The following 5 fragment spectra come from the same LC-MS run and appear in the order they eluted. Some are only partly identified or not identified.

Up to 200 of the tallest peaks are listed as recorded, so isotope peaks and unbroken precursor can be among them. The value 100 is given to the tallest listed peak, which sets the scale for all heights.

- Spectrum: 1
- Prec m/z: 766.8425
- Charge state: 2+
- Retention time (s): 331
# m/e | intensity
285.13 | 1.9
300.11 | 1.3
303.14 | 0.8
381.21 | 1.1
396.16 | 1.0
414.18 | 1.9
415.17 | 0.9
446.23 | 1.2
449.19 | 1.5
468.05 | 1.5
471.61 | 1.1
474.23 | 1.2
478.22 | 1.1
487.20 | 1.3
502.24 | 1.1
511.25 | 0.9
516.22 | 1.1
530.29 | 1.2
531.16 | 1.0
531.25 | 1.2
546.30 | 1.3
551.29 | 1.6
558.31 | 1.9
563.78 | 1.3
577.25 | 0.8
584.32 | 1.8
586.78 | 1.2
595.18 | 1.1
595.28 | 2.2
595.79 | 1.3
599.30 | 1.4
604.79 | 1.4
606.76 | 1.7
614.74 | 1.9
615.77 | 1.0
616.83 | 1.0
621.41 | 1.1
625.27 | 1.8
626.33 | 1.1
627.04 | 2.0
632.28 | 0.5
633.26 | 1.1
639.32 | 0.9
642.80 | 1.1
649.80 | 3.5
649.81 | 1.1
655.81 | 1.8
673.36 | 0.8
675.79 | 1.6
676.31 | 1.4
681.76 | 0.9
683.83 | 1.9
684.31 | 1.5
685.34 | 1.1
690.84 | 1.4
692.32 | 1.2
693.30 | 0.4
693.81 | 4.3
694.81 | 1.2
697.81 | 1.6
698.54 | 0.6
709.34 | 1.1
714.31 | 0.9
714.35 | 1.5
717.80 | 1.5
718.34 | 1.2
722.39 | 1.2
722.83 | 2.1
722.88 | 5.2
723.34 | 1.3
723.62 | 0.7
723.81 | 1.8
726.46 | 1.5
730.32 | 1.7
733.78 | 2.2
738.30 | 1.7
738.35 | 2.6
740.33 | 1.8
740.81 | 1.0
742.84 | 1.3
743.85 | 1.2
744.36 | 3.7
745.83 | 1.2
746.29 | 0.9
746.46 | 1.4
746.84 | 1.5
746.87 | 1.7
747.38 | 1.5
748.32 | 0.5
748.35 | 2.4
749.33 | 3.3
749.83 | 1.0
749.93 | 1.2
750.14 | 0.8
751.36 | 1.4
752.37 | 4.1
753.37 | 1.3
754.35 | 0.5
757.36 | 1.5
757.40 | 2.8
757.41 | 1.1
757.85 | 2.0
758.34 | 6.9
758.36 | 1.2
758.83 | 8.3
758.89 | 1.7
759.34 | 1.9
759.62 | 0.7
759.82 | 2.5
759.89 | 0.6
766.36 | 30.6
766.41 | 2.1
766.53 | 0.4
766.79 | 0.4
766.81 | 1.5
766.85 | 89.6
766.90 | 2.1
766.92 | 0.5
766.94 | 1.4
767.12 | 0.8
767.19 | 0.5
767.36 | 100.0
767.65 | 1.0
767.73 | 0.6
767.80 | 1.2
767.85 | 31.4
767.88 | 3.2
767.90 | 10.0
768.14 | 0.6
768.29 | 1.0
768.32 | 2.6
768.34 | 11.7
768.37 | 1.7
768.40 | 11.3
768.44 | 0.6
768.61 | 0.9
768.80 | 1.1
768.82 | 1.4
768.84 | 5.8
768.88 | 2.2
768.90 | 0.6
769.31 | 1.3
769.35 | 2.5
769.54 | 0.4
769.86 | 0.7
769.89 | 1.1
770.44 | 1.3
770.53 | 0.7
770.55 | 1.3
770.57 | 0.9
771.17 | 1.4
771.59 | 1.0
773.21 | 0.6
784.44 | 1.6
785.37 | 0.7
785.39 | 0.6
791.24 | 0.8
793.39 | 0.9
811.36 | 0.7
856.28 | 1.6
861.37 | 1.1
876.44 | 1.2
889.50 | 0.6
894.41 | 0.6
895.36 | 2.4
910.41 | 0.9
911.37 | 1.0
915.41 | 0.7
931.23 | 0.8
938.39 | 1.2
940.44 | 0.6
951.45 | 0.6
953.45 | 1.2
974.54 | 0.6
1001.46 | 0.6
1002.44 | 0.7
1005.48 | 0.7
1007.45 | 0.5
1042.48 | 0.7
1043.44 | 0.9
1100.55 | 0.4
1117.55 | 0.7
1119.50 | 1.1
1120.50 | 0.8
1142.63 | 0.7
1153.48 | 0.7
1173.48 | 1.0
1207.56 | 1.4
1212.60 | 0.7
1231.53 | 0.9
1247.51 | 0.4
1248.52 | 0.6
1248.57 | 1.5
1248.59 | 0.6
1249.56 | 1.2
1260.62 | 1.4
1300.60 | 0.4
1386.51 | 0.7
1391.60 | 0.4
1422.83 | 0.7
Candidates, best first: no peptide assigned
Precursor neutral mass: 1531.670 Da

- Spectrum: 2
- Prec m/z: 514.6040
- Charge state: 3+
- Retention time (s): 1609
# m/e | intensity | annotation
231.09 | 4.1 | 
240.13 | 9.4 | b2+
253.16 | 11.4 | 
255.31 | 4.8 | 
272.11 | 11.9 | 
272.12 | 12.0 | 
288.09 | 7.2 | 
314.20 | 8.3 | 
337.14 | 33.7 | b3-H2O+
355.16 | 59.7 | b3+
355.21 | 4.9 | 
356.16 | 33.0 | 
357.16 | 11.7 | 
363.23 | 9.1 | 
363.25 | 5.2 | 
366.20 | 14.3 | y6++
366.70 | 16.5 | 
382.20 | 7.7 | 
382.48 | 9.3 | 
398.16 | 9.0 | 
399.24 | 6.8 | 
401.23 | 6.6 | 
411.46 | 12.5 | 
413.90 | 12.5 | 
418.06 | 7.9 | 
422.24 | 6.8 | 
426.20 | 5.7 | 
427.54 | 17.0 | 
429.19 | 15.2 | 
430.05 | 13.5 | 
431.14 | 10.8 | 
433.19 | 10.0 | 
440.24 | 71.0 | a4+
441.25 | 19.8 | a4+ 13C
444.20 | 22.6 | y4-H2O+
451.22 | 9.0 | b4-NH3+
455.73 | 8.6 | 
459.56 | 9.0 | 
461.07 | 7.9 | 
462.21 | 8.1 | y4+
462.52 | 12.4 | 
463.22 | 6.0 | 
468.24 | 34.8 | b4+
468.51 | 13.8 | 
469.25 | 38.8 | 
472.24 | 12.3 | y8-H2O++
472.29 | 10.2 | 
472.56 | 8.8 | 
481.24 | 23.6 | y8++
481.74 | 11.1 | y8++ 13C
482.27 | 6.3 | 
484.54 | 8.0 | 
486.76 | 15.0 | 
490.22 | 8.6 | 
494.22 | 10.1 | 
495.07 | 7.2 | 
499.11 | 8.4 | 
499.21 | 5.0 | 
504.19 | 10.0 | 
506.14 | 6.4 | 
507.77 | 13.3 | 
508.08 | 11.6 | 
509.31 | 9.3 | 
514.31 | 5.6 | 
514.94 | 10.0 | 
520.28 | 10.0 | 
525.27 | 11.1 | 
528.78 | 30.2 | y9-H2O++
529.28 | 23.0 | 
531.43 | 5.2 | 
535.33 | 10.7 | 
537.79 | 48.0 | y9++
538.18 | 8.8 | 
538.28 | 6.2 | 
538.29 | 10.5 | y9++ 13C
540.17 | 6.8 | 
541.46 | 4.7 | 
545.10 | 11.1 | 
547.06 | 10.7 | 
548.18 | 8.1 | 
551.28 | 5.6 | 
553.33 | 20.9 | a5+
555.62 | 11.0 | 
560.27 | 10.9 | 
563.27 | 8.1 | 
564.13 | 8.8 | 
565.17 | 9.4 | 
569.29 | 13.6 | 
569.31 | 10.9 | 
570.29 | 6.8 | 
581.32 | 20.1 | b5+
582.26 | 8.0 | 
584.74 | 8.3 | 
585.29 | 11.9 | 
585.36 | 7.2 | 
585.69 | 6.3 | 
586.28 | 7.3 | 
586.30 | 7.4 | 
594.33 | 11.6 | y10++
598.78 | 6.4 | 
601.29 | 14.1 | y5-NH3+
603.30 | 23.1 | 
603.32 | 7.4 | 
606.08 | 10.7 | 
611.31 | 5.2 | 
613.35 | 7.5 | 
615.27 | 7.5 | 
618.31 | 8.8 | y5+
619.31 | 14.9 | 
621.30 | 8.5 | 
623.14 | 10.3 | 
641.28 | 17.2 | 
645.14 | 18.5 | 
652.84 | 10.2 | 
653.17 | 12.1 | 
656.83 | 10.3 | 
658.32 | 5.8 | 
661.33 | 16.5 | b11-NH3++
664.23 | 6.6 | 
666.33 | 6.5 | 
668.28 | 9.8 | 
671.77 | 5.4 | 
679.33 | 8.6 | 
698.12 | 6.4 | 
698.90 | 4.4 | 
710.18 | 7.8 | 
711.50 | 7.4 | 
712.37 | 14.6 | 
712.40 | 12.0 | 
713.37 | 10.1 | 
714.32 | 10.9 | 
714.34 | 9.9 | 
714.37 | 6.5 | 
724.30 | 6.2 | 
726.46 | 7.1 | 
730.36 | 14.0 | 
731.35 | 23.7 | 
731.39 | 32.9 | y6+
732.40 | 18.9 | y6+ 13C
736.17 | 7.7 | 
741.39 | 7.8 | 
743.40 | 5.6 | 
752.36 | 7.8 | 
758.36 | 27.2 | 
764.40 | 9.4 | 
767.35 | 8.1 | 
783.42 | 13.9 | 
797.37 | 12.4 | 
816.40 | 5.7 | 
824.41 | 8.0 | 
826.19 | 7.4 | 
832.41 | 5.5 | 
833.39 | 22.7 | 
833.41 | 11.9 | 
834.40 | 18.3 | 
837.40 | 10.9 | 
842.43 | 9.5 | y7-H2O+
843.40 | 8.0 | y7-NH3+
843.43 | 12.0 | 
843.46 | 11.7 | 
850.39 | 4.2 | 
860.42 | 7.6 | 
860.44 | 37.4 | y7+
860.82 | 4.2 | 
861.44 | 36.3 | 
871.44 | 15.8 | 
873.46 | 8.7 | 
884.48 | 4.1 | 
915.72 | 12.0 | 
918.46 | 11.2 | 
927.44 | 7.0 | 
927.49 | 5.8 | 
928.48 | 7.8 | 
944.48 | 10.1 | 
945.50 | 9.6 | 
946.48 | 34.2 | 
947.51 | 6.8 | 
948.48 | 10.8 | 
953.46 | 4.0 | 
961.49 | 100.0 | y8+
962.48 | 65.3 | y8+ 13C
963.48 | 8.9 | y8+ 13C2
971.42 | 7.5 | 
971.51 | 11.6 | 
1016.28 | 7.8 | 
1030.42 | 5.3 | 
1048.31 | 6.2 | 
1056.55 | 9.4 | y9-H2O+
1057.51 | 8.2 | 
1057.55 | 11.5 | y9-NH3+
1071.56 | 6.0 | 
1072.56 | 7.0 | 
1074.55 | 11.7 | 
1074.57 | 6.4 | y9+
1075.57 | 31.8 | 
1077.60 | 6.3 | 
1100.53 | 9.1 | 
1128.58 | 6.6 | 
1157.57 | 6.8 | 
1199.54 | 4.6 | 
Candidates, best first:
1. (pyro)-EKDILTELREEGK [about even, 60%]
Precursor neutral mass: 1540.790 Da

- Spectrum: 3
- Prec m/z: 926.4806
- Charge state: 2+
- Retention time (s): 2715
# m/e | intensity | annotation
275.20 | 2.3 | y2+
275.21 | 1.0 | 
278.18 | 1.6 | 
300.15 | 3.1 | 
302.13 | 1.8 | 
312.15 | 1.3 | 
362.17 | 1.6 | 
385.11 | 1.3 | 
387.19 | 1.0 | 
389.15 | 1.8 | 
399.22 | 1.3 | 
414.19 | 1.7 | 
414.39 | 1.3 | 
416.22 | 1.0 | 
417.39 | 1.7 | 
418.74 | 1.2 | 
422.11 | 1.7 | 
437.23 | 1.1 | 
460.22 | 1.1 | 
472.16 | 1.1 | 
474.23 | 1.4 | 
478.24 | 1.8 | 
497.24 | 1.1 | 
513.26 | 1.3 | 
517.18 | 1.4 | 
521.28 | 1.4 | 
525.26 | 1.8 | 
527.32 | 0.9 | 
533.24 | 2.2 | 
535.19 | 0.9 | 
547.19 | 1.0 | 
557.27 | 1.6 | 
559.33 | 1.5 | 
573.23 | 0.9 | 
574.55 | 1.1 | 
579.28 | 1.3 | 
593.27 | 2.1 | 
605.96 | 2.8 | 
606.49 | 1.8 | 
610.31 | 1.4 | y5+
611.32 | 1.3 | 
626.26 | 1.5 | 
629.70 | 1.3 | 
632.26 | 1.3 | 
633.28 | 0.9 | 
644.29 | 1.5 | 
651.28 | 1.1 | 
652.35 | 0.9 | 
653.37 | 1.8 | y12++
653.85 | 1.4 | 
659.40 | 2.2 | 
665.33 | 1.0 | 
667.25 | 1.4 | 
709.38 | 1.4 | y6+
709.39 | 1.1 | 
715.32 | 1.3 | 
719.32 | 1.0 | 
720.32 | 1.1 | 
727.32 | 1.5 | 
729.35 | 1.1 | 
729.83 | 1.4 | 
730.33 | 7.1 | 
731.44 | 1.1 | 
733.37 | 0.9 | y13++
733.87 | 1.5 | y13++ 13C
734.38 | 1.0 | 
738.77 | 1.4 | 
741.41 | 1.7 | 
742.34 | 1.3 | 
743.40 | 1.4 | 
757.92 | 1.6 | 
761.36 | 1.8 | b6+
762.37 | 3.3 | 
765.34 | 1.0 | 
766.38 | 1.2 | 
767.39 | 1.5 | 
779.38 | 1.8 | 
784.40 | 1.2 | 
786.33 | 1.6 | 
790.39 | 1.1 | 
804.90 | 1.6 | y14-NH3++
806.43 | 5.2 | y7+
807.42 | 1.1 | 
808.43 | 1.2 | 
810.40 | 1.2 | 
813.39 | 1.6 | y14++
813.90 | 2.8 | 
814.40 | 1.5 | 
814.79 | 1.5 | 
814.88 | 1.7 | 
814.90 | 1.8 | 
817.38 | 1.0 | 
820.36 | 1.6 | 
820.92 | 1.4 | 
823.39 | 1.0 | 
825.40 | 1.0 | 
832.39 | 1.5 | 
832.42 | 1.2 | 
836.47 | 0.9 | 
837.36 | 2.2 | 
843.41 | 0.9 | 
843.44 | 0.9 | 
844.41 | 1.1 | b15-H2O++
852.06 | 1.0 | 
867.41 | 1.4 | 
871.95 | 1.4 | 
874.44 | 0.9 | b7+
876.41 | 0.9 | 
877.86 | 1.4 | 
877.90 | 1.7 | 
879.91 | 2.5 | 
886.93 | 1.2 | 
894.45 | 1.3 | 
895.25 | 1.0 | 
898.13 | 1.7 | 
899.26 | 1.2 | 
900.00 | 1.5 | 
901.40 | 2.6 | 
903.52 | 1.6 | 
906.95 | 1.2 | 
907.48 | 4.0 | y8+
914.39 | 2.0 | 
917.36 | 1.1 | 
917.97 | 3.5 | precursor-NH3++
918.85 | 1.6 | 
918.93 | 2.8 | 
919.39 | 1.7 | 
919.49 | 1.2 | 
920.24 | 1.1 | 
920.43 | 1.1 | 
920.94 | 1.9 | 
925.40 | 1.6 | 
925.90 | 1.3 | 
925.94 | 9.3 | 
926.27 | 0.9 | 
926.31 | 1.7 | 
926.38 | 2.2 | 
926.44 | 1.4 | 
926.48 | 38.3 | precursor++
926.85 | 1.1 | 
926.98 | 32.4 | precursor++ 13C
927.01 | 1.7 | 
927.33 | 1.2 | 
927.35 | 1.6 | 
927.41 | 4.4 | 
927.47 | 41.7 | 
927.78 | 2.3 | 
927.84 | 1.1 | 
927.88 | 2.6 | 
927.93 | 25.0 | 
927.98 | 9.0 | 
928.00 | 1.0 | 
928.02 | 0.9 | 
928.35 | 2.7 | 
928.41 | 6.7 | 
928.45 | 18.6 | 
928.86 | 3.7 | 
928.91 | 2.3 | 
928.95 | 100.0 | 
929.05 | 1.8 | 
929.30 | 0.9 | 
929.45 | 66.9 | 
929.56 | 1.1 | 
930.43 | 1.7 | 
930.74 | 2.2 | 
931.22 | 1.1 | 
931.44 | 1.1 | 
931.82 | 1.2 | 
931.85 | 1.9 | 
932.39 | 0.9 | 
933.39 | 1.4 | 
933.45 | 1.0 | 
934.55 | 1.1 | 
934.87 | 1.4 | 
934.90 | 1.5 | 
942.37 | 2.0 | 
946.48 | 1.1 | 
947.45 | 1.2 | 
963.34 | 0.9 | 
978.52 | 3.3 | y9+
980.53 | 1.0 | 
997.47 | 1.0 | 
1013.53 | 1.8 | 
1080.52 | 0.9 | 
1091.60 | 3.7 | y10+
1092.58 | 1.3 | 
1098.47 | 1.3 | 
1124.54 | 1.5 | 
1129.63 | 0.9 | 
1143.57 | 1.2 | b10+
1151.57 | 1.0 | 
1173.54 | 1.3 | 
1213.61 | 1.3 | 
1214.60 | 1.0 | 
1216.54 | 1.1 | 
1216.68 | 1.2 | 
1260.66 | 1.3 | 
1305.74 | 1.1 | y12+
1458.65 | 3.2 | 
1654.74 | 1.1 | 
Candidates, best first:
1. IIC(cam)C(cam)TLIATPVGYDKK [highly likely, 90%]
Backbone bonds with an ion: 10 of 15; Precursor neutral mass: 1850.947 Da; Order not fixed by the main ion series: T5-L6, G12-D14

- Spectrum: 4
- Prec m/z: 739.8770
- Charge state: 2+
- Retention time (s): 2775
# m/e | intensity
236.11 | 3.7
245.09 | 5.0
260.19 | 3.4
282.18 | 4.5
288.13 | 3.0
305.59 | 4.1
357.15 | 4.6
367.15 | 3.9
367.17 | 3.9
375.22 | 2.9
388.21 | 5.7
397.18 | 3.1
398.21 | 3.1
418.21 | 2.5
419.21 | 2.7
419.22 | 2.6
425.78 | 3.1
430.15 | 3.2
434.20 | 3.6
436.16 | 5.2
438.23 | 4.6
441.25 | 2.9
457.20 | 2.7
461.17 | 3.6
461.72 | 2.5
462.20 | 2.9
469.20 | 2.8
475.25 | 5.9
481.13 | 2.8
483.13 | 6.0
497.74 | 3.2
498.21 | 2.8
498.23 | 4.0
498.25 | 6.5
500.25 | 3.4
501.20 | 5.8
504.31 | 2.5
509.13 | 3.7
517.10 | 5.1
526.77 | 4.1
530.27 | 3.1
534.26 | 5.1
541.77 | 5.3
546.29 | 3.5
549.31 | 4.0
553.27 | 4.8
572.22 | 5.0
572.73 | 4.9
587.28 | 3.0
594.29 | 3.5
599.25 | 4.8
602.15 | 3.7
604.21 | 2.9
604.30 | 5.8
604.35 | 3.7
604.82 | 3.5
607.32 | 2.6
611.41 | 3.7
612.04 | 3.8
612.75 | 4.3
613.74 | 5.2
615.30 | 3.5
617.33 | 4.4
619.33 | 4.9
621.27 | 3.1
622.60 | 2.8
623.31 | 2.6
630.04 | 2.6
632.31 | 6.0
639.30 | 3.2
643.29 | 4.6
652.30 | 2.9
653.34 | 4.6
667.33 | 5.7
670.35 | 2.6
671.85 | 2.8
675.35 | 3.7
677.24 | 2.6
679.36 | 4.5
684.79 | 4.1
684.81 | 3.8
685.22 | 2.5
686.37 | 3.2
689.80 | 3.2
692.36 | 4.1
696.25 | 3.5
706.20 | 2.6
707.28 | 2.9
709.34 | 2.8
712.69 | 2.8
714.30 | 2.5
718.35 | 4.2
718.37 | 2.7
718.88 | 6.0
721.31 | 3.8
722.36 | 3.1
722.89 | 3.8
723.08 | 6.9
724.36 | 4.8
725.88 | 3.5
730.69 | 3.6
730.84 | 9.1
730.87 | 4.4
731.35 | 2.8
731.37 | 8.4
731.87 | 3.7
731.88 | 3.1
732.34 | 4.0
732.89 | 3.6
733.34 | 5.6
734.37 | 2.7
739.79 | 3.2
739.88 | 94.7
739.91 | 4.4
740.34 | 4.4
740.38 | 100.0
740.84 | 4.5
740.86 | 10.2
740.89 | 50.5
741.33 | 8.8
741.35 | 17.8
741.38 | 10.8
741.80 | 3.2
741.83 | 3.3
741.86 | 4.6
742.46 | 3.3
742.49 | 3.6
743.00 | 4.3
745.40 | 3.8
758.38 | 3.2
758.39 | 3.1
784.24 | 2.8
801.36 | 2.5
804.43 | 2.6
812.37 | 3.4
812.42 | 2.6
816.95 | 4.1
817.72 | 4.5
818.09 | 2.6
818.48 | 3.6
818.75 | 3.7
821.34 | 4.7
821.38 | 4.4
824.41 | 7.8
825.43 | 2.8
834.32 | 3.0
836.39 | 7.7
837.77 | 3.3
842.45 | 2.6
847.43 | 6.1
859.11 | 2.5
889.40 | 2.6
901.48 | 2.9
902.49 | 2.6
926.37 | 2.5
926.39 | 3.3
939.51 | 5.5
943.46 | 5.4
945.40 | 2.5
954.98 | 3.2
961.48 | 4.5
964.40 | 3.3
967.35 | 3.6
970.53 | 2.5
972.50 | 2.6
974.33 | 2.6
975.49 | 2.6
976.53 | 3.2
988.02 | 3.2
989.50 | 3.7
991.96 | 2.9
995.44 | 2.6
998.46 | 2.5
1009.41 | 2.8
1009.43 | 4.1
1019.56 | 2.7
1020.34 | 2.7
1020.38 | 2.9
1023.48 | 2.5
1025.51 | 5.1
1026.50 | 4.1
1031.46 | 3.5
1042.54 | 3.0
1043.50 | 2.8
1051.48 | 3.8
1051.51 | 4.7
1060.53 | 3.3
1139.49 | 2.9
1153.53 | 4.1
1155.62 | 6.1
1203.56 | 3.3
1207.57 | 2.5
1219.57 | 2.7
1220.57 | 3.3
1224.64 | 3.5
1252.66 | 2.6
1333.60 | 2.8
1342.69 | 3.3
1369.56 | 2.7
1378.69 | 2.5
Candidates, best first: unidentified
Precursor neutral mass: 1477.739 Da

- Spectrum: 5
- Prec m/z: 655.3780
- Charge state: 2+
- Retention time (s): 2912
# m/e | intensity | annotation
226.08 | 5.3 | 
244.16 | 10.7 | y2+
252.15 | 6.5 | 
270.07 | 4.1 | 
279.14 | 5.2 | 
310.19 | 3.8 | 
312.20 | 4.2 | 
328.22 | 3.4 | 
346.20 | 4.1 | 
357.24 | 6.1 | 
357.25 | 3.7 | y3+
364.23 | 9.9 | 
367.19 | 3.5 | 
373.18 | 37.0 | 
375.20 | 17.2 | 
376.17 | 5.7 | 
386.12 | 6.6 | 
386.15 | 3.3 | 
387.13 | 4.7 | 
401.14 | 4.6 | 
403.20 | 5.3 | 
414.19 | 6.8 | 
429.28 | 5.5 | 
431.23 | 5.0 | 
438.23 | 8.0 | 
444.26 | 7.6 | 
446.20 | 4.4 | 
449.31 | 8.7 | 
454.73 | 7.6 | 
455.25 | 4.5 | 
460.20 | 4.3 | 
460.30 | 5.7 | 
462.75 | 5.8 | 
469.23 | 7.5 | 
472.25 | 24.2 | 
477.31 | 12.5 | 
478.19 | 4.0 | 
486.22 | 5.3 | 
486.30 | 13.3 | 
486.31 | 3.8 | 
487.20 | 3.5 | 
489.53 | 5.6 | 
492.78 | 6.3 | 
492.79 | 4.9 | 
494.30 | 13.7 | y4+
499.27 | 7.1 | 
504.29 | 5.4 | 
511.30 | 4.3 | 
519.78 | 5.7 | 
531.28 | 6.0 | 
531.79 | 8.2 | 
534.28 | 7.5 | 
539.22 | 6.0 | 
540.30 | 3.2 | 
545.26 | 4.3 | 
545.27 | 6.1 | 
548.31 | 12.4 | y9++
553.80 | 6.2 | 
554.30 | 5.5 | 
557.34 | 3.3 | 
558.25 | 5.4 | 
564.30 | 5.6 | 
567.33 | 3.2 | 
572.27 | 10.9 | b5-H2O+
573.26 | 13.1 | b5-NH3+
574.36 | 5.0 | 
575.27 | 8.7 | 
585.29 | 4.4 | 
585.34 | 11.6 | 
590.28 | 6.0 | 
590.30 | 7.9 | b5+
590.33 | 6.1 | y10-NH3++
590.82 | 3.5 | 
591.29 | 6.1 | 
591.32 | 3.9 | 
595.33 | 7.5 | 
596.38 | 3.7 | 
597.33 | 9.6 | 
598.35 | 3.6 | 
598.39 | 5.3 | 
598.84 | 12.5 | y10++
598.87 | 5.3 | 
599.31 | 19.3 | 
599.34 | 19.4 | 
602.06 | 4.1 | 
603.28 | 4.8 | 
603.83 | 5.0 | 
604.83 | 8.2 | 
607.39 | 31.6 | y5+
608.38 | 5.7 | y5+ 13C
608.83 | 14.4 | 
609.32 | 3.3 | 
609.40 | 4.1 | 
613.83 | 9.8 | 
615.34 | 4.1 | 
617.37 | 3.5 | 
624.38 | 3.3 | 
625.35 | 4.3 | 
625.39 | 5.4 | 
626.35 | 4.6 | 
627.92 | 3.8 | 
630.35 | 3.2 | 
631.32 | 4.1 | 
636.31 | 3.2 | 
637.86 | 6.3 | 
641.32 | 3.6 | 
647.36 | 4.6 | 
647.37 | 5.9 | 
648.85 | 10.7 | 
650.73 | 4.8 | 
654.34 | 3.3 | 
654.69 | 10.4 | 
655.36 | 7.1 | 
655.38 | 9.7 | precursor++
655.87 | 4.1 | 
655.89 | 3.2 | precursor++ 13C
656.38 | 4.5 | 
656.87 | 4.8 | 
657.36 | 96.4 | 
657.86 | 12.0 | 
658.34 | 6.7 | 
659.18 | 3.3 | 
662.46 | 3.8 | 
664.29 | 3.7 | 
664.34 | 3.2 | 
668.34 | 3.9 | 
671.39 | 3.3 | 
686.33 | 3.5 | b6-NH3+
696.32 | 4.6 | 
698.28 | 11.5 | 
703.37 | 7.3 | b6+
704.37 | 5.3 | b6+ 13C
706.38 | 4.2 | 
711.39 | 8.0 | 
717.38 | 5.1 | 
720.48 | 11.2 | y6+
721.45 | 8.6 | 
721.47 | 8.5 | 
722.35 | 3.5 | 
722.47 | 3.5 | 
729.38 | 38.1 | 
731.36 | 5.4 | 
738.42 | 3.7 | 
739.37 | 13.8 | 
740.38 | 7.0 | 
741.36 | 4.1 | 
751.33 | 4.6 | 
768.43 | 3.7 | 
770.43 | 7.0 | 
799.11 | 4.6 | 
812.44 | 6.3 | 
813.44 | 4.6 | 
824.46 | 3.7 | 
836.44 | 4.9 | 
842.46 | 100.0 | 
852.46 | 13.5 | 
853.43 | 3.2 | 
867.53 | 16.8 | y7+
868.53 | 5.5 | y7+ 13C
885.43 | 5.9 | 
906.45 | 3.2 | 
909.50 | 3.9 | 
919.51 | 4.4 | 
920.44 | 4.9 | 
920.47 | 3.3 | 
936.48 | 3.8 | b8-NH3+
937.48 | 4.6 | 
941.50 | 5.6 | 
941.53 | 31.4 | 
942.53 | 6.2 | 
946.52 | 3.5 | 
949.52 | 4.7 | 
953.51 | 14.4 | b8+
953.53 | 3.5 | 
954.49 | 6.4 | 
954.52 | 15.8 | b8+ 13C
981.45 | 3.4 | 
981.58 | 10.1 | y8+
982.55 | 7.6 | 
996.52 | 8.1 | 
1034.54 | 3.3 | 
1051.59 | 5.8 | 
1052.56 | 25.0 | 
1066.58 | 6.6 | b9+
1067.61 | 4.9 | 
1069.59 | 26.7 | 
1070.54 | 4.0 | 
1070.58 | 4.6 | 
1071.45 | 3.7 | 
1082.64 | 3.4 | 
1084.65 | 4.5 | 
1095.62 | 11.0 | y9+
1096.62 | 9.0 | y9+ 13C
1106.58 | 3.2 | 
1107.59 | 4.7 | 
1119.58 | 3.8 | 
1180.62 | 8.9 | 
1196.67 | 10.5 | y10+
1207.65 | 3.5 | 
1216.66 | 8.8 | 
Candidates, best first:
1. ITNNFLLHLPK [almost certain, 99%]
Backbone bonds with an ion: 9 of 10; Precursor neutral mass: 1308.741 Da; Order not fixed by the main ion series: P10-K11

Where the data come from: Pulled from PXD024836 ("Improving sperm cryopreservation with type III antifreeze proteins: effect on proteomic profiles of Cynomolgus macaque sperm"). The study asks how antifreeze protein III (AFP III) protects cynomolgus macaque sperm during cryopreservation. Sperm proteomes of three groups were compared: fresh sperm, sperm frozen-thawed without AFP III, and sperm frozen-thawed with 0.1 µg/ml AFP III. Conditions of this sample: organism: Macaca fascicularis; material: sperm. The protease used was trypsin. Instrument used: timsTOF Pro.